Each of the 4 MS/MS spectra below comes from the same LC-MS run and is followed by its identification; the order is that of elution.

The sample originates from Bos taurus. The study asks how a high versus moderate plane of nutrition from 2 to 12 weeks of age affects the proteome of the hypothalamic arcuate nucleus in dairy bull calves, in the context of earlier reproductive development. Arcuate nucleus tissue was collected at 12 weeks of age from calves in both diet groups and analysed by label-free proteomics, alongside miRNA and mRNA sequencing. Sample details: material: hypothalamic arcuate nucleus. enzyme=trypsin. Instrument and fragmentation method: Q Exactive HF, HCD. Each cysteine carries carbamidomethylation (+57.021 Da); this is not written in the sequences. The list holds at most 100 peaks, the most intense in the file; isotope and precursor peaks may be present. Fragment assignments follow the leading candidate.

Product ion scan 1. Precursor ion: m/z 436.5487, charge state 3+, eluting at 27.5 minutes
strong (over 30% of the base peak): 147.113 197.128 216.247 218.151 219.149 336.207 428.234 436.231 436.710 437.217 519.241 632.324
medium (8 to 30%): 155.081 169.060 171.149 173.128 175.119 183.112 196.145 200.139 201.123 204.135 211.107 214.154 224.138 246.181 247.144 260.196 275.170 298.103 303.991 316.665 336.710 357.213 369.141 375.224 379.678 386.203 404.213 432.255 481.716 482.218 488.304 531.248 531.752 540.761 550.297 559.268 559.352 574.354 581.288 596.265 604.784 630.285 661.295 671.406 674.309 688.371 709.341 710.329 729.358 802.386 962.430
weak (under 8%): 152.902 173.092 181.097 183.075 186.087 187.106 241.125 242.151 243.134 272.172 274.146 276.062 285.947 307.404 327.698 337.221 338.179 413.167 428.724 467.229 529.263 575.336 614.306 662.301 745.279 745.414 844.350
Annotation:
  147.113 y(1)
  218.151 y(2)
  559.268 y(5)
  802.386 y(7)
  962.430 y(8)
  481.716 y(8)++
  531.248 y(9)++
  604.784 y(10)++
  247.144 b(2)
  200.139 y(2)-H2O
  201.123 y(2)-NH3
  596.265 y(10)-NH3++
  219.149 a(2)
  482.218 y(8)++ iso1
  531.752 y(9)++ iso1
Ranked matches:
1. VFVCDKPEDAK 99%

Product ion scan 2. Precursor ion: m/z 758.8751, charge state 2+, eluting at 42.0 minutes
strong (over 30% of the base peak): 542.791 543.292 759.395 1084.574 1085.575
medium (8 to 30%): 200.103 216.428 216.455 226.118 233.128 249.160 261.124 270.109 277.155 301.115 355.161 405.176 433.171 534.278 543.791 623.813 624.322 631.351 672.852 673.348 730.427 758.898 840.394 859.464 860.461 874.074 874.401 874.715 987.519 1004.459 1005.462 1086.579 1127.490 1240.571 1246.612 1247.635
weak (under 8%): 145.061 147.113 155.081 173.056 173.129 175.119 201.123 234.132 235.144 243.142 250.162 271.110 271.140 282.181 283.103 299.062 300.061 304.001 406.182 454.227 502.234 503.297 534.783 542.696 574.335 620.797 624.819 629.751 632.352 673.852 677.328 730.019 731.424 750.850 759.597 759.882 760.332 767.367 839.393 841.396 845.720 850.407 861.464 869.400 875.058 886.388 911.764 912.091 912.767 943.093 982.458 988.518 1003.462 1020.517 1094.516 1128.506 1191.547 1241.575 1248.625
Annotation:
  175.119 y(1)
  503.297 y(4)
  574.335 y(5)
  631.351 y(6)
  730.427 y(7)
  859.464 y(8)
  987.519 y(9)
  1084.574 y(10)
  542.791 y(10)++
  1247.635 y(11)
  672.852 y(12)++
  173.056 b(2)
  270.109 b(3)
  433.171 b(4)
  886.388 b(8)
  534.278 y(10)-NH3++
  145.061 a(2)
  405.176 a(4)
  173.129 internal TV-CO
  201.123 internal TV
  226.118 internal PQ
  233.128 internal PY-CO
  261.124 internal PY
  355.161 internal PQE
  454.227 internal PQEV
  234.132 internal PY-CO iso1
  271.110 b(3) iso1
  406.182 a(4) iso1
  534.783 y(10)-NH3++ iso1
  543.292 y(10)++ iso1
  543.791 y(10)++ iso2
  632.352 y(6) iso1
  673.348 y(12)++ iso1
  673.852 y(12)++ iso2
  731.424 y(7) iso1
  860.461 y(8) iso1
  861.464 y(8) iso2
  988.518 y(9) iso1
  1085.575 y(10) iso1
  1086.579 y(10) iso2
Ranked matches:
1. GDPYPQEVGATVQR 99%

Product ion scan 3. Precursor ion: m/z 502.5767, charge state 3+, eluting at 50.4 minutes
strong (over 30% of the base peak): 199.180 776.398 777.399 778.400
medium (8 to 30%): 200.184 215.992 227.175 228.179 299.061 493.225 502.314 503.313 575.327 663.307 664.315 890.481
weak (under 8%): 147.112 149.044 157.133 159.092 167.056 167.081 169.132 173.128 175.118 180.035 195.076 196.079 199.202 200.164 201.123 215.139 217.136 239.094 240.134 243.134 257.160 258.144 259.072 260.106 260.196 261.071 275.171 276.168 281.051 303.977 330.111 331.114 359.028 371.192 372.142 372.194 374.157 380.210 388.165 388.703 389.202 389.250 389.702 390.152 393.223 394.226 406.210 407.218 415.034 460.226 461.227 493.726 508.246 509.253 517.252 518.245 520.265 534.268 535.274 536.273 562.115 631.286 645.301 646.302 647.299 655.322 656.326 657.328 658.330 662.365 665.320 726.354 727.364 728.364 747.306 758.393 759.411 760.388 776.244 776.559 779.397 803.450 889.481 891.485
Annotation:
  175.118 y(1)
  276.168 y(2)
  389.250 y(3)
  575.327 y(4)
  662.365 y(5)
  759.411 y(6)
  380.210 y(6)++
  390.152 b(3)
  747.306 b(6)
  374.157 b(6)++
  372.142 b(3)-H2O
  159.092 imm(W)
Ranked matches:
1. DHHIEDPSWITR 90%
Another precursor seems to contribute: LILEQMQK (2+), giving y(1) 147.112, b(2) 227.175, y(2) 275.171, y(3) 406.210, y(4) 534.268, y(6) 776.398, y(7) 889.481

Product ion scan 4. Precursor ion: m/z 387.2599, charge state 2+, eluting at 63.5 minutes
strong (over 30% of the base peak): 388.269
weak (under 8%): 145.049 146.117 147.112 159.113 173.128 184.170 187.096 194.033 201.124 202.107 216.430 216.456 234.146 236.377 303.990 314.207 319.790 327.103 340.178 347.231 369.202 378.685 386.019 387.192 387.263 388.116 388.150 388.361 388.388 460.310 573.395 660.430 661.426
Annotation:
  147.112 y(1)
  234.146 y(2)
  347.231 y(3)
  460.310 y(4)
  573.395 y(5)
  660.430 y(6)
  201.124 b(2)
  314.207 b(3)
  173.128 a(2)
  387.263 p++
Ranked matches:
1. ISLLLSK 90%
2. LSLLLSK 5%
3. LSILLSK 5%
I/L variants: identical fragment masses.